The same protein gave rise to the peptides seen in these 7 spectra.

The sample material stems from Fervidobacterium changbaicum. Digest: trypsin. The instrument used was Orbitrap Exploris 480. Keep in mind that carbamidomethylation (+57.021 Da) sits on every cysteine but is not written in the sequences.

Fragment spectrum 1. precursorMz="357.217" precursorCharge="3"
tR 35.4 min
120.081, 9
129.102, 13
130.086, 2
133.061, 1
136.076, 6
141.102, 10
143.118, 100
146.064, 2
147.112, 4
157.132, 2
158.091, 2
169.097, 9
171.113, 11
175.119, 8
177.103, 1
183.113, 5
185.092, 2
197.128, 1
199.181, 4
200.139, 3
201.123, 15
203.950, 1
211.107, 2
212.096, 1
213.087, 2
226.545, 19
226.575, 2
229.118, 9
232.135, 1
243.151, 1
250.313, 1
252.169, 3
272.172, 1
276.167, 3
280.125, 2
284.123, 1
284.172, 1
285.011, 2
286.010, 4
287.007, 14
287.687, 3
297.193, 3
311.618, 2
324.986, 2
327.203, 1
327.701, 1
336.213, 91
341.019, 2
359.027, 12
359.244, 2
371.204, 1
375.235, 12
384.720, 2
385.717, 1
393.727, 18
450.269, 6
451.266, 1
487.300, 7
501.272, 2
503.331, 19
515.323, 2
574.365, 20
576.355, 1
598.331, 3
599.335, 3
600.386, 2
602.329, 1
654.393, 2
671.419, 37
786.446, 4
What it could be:
  GIIDPAKVTR [99%]
Ions assigned:
PA-CO internal	141.10
a2	143.12
y1-NH3	158.09
PA internal	169.10
b2	171.11
y1	175.12
VT-H2O internal	183.11
DP-CO internal	185.09
AK internal	200.14
VT internal	201.12
DP internal	213.09
ID internal	229.12
y4^2	252.17
y2	276.17
DPA internal	284.12
y5^2	287.69
PAK internal	297.19
y6-NH3^2	327.70
y6^2	336.21
y3	375.24
y7-H2O^2	384.72
y7^2	393.73
y8^2	450.27
y4	503.33
y5	574.37
y6-NH3	654.39
y6	671.42
y7	786.45

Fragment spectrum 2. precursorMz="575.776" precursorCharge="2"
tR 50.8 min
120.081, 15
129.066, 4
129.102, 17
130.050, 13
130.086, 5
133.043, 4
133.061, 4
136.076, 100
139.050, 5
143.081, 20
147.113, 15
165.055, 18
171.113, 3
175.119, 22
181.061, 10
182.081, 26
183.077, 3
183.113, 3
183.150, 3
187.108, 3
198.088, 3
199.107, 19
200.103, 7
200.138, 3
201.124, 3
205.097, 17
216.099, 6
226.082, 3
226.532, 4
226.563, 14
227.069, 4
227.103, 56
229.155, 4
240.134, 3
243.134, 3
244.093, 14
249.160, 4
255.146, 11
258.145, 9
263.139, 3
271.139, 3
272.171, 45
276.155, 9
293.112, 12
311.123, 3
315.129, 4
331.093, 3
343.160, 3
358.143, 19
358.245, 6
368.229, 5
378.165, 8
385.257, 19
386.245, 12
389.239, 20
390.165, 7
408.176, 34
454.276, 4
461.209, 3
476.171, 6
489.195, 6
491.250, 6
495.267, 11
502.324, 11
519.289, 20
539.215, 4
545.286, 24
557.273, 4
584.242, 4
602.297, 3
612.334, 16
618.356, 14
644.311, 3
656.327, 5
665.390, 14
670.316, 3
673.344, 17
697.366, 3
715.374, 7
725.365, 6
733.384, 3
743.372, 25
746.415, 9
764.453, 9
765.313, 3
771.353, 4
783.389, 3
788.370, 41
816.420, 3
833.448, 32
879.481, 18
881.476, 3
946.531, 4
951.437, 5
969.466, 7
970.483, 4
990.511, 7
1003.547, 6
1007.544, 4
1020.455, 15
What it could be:
  KASVPEMPEY [99%]
Ions assigned:
immonium Y	136.08
y1	182.08
b2-NH3	183.11
b2	200.14
ASV-H2O internal	240.13
ASV internal	258.15
y2-H2O	293.11
y2	311.12
PEM internal	358.14
a4	358.25
b4-H2O	368.23
b4	386.25
y3-H2O	390.17
y3	408.18
y4	539.22
b6	612.33
b7-H2O	725.37
b7	743.37
y6	765.31
b9	969.47

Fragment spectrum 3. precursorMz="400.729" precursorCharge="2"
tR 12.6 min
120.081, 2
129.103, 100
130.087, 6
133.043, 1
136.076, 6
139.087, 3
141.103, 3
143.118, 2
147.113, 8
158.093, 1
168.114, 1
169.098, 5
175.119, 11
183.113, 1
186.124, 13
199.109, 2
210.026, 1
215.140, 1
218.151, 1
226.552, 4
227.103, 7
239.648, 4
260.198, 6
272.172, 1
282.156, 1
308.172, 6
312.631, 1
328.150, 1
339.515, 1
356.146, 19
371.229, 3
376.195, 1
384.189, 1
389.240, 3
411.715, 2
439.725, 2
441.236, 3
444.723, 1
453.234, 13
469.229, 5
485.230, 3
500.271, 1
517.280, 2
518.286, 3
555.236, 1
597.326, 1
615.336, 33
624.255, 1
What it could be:
  GKPEEIK [99%]
Ions assigned:
y1-H2O	129.10
y1-NH3	130.09
y1	147.11
b2-H2O	168.11
b2-NH3	169.10
b2	186.12
y2	260.20
y5^2	308.17
PEE internal	356.15
y3-H2O	371.23
y3	389.24
PEEI internal	469.23
y4-H2O	500.27
y4	518.29
y5-H2O	597.33
y5	615.34

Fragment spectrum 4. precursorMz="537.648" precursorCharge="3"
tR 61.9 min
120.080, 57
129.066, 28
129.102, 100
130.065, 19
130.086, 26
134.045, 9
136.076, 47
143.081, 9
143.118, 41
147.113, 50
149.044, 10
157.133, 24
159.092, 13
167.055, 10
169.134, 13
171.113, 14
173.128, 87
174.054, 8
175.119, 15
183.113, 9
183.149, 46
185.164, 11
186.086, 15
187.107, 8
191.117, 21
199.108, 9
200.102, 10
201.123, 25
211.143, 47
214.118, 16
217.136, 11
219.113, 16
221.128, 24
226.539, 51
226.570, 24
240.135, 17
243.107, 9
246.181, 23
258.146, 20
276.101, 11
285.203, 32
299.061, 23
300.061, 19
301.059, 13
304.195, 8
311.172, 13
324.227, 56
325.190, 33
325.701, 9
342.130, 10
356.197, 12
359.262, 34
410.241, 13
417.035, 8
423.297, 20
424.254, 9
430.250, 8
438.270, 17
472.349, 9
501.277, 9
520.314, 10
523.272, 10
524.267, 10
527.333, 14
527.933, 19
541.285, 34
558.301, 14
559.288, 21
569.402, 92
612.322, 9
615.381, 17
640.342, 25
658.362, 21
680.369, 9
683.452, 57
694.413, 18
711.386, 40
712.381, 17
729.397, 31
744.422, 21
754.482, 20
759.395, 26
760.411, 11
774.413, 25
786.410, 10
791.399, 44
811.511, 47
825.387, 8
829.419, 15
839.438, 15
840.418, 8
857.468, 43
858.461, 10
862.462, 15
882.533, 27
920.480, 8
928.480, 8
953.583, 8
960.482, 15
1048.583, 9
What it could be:
  EGLKMVAAGANPILVK [99%]
Ions assigned:
y1-H2O	129.10
y1-NH3	130.09
y1	147.11
AAG internal	200.10
GAN internal	243.11
y2	246.18
y5^2	285.20
PIL internal	324.23
b7-H2O^2	356.20
y3	359.26
b4-H2O	410.24
PILV internal	423.30
GLKM internal	430.25
NPIL internal	438.27
y4	472.35
b5-H2O	541.29
b5	559.29
y5	569.40
b6-H2O	640.34
b6	658.36
y6	683.45
b7-H2O	711.39
b7-NH3	712.38
b7	729.40
y7	754.48
y8	811.51
b9-H2O	839.44
b9-NH3	840.42
b9	857.47
y9	882.53
b10	928.48
y10	953.58

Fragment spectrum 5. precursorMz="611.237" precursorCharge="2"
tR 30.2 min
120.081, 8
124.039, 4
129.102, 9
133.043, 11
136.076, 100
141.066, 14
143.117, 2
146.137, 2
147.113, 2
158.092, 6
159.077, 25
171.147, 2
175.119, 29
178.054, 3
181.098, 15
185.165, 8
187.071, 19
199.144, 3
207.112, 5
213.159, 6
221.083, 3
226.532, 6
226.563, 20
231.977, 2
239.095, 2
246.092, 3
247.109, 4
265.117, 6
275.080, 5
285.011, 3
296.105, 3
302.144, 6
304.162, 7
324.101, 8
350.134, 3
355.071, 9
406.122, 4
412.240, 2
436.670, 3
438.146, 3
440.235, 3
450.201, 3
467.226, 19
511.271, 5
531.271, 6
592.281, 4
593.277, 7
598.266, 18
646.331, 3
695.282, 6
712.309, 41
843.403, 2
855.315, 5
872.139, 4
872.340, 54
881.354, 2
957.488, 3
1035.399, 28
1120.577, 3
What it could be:
  GEYCNMYER [99%]
Ions assigned:
immonium C(cam)	133.04
immonium Y	136.08
y1-NH3	158.09
a2	159.08
y1	175.12
b2	187.07
NM internal	246.09
CN internal	275.08
YC-CO internal	296.11
y2	304.16
YC internal	324.10
b3	350.13
CNM internal	406.12
y6^2	436.67
YCN internal	438.15
y3-NH3	450.20
y3	467.23
y4	598.27
y5-NH3	695.28
y5	712.31
y6-NH3	855.32
y6	872.34
y7	1035.40

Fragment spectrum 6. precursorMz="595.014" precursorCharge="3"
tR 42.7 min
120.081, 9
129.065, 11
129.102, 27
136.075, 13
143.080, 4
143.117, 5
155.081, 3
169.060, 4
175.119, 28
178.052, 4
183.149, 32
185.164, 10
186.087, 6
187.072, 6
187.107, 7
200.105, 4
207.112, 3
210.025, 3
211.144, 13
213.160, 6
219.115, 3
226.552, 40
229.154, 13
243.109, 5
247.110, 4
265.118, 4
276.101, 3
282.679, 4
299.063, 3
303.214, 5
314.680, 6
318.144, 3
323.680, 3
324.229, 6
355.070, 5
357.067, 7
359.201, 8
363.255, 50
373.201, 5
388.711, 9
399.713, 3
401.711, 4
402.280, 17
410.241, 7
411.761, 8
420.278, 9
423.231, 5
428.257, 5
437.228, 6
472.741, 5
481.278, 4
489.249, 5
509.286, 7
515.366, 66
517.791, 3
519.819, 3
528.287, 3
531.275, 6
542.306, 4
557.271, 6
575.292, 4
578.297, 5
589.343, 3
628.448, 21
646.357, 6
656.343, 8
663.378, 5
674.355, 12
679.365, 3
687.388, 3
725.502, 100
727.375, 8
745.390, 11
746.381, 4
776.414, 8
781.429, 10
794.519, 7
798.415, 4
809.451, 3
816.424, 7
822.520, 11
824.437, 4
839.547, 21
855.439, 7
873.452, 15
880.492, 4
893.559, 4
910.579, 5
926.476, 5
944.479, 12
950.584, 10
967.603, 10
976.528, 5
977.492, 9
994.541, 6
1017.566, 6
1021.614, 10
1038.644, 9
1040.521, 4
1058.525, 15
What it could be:
  EGLKM[Oxidation]VAAGANPILVKR [99%]
Ions assigned:
AG internal	129.07
AA internal	143.08
b2-H2O	169.06
y1	175.12
PI-CO internal	183.15
LV-CO internal	185.16
AN internal	186.09
b2	187.07
AAG internal	200.11
PI internal	211.14
LV internal	213.16
M[Oxidation]V-CO internal	219.12
GAN internal	243.11
M[Oxidation]V internal	247.11
y2	303.21
PIL internal	324.23
y6^2	363.26
b7^2	373.20
b8-H2O^2	399.71
y3	402.28
b4-H2O	410.24
y7-NH3^2	411.76
y7^2	420.28
b4	428.26
b9^2	437.23
b10^2	472.74
y4	515.37
y10^2	519.82
b5-H2O	557.27
b5	575.29
b12^2	578.30
precursor-NH3^3	589.34
y5	628.45
a6	646.36
b6-H2O	656.34
b6	674.36
y6	725.50
b7-H2O	727.38
b7	745.39
b8-H2O	798.42
b9-CH4SO	809.45
b8	816.42
y7-NH3	822.52
y7	839.55
b9-H2O	855.44
b9	873.45
b10-CH4SO	880.49
y8-NH3	893.56
y8	910.58
b10-H2O	926.48
b10	944.48
y9-NH3	950.58
y9	967.60
y10-NH3	1021.61
y10	1038.64
b11-H2O	1040.52
b11	1058.53

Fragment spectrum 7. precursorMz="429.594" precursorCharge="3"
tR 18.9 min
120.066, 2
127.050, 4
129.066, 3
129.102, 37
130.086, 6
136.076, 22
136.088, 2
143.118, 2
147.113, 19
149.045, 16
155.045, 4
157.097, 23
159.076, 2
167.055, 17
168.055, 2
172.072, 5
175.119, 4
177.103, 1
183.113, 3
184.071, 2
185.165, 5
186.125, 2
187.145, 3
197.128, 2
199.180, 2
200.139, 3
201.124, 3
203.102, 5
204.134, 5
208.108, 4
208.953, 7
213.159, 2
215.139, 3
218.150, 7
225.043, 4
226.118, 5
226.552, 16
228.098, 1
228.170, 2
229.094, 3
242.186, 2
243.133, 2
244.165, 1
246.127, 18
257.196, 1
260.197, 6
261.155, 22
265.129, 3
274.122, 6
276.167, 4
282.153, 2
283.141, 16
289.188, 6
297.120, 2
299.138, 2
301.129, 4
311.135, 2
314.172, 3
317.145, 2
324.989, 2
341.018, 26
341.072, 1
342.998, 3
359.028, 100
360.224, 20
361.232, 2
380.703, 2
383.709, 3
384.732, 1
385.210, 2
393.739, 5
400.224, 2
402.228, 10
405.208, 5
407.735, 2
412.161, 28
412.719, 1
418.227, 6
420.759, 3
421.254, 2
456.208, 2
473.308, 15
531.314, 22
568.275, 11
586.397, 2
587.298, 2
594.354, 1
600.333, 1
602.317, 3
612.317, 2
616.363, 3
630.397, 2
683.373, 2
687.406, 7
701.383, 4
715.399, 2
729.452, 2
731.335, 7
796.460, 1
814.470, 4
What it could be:
  VKKDETIIVGGK [99%]
Ions assigned:
y1-H2O	129.10
y1-NH3	130.09
y1	147.11
y2-H2O	186.13
y2	204.13
b2	228.17
y3	261.16
y4	360.22
b7^2	407.74
y5	473.31
y6	586.40
y11^2	594.35
b5	600.33
b6-H2O	683.37
b6	701.38
b7-H2O	796.46
b7	814.47

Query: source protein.
Chaperonin GroEL (groL, A0ABX5QTC8).

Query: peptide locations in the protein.
EGLKMVAAGANPILVK (101-116), EGLKMVAAGANPILVKR (101-117), VKKDETIIVGGK (323-334), GKPEEIK (335-341), GEYCNMYER (483-491), GIIDPAKVTR (492-501), KASVPEMPEY (529-538).

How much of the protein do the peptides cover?
65 of 538 amino acid residues (12%).